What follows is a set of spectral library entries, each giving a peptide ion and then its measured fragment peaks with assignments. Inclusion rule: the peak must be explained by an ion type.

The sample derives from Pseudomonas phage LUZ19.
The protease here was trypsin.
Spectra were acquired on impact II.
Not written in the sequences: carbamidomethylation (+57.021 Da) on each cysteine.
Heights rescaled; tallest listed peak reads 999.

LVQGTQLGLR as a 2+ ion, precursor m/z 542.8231
(345.22, 267) <y3> / (427.74, 391) <y8-H2O(2+)>
(458.30, 243) <y4> / (687.42, 137) <y6>
(744.44, 857) <y7> / (854.48, 276) <y8-H2O>
(872.49, 999) <y8>
How sure: 0.99